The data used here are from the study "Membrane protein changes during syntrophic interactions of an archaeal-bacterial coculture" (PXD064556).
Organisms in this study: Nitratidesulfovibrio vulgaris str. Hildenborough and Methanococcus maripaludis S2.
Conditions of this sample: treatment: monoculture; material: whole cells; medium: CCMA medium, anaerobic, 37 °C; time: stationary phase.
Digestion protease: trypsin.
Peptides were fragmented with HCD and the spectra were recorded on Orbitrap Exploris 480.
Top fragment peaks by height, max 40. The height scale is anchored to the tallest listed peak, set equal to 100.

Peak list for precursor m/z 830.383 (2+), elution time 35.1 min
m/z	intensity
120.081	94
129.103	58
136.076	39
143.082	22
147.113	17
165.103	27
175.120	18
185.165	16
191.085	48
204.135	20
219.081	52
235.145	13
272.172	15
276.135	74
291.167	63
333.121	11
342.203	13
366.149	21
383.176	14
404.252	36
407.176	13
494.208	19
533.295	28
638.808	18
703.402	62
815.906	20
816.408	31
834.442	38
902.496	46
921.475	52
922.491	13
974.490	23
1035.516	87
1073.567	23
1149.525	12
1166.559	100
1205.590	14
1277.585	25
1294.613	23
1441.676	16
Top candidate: SMFQMNSMGLEISGK
Certainty: firm, 99%
Modifications: none
Intensity explained: 74%
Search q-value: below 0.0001
Protein's organism: Methanococcus maripaludis
Measured neutral mass: 1658.751 Da
Assigned peaks:
120.081: Imm-F
129.103: y1-H2O
147.113: y1
191.085: a2
204.135: y2
219.081: b2
276.135: int(FQ)
291.167: y3
333.121: int(MNS)
366.149: b3
404.252: y4
407.176: int(MFQ)
494.208: b4
533.295: y5
638.808: y12-H2O^2
703.402: y7
834.442: y8
921.475: y9
1035.516: y10
1149.525: y11-NH3
1166.559: y11
1277.585: y12-NH3
1294.613: y12
1441.676: y13